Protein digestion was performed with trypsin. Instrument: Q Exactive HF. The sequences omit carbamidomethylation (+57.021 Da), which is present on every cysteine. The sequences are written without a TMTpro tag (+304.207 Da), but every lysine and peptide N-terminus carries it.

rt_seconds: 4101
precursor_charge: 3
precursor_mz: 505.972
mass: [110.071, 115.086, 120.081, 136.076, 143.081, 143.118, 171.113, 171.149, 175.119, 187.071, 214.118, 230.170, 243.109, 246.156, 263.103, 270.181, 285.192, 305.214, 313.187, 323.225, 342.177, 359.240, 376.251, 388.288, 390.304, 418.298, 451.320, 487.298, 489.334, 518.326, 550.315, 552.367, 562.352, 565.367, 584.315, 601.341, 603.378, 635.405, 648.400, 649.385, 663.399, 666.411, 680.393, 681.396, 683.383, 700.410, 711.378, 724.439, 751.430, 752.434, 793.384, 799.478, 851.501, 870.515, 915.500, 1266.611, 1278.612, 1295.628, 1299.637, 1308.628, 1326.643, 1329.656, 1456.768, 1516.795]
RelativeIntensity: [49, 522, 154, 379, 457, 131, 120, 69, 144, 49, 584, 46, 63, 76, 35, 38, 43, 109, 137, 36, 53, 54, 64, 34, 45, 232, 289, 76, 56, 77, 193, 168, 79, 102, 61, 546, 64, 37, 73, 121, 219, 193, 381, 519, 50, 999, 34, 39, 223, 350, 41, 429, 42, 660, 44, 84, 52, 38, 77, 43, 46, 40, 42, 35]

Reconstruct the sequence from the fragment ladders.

The neutral mass calculated from the precursor m/z 505.972 and charge 3+ is 1514.894 Da.

Beginning at water plus a proton (19.018), read the y ions from the C-terminus:
y1 451.320: +432.302 = K(+304.21)
y2 552.367: +101.047 = T
y3 666.411: +114.044 = N
How far from the last y ion to MH+? 849.49 = a gap (residues unknown)

Series: b; read from: N-terminus; start: a proton (1.007):
b1 418.298: +417.291 = L/I with the terminal +304.21
b2 565.367: +147.069 = F
b3 680.393: +115.026 = D
b4 751.430: +71.037 = A

Joining the ladders at b 751.430 and y 666.411: 99.07 = V

The matched peptide reads LFDAVNTK and has a calculated mass of 1514.895 Da. The mass differences alone cannot distinguish L from I.

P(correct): 0.99
Fragment annotation: 451.320 -> y1; 552.367 -> y2; 666.411 -> y3; 418.298 -> b1; 565.367 -> b2; 680.393 -> b3; 751.430 -> b4; 648.400 -> y3-H2O; 649.385 -> y3-NH3; 390.304 -> a1; 120.081 -> immonium F; 305.214 -> cleaved tag